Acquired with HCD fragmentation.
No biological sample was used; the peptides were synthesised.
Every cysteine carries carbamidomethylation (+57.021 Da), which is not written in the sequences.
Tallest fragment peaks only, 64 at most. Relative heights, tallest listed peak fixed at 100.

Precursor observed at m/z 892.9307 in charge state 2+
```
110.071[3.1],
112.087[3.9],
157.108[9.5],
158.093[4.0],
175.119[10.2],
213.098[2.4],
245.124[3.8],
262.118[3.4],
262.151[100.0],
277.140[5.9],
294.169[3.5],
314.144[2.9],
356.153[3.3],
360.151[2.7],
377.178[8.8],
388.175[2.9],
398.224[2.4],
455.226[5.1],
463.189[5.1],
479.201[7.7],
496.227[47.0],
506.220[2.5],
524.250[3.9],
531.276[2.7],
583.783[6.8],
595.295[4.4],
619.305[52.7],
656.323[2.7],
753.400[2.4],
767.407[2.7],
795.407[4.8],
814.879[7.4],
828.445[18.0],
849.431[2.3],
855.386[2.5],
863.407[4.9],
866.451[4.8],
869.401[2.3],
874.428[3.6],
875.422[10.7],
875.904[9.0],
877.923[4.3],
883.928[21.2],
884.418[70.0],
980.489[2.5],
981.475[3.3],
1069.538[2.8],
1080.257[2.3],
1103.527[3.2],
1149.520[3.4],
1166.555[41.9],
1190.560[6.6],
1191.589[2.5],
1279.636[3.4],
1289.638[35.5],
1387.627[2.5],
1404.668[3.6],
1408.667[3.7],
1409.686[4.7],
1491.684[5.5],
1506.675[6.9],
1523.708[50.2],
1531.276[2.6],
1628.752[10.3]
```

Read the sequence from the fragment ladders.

Precursor m/z 892.9307, charge 2+, neutral mass 1783.847 Da.

From the C-terminus, the y series, with water plus one proton (19.018) as its origin:
y1 175.119: +156.101 = R
y2 262.151: +87.032 = S
y3 377.178: +115.027 = D
y4 506.220: +129.042 = E
y5 619.305: +113.085 = L/I
y 1103.527: +484.222 = a gap, not read here
y 1190.560: +87.033 = S
y 1289.638: +99.078 = V
y 1404.668: +115.030 = D
y 1491.684: +87.016 = S
y 1628.752: +137.068 = H
Spacing between the final y ion and MH+: 156.10 = R

With a proton (1.007) as the starting point, the b ladder from the N-terminus reads:
b2 294.169: +293.162 = a gap that could be H + R
b4 496.227: +202.058 = a gap that could be A + M, or D + S
b5 595.295: +99.068 = V
b7 795.407: +200.112 = a gap that could be L/I + S, or T + V
b8 866.451: +71.044 = A
b9 980.489: +114.038 = N
b 1166.555: +186.066 = a gap that could be W, or A + D, or E + G
b 1279.636: +113.081 = L/I
b 1408.667: +129.031 = E
b 1523.708: +115.041 = D
From the last b ion to the whole peptide (MH+ - H2O): 243.14 = a gap that could be D + K, or R + S

Across the two ladders, b 795.407 to the complement of y 1103.527: 113.07 = L/I

Result: RHSDVSLAN(186.066 Da)LEDSR, incomplete where a mass is shown. Read L as L or I.

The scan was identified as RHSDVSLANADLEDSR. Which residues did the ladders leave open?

AD weighs 186.064, for the gap of 186.066.
Calculated mass 1783.845 Da; observed 1783.847 Da.

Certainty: high, 99%
Annotated peaks: 175.119 = y1 | 262.151 = y2 | 377.178 = y3 | 506.220 = y4 | 619.305 = y5 | 1103.527 = y10 | 1190.560 = y11 | 1289.638 = y12 | 1404.668 = y13 | 1491.684 = y14 | 1628.752 = y15 | 814.879 = y15^2+ | 294.169 = b2 | 496.227 = b4 | 595.295 = b5 | 795.407 = b7 | 866.451 = b8 | 980.489 = b9 | 1166.555 = b11 | 583.783 = b11^2+ | 1279.636 = b12 | 1408.667 = b13 | 1523.708 = b14 | 157.108 = y1-H2O | 158.093 = y1-NH3 | 245.124 = y2-NH3 | 360.151 = y3-NH3 | 1387.627 = y13-NH3 | 277.140 = b2-NH3 | 479.201 = b4-NH3 | 849.431 = b8-NH3 | 1149.520 = b11-NH3 | 1506.675 = b14-NH3 | 883.928 = prec-H2O^2+ | 884.418 = prec-NH3^2+ | 110.071 = imm(H) | 112.087 = imm(R-NH3)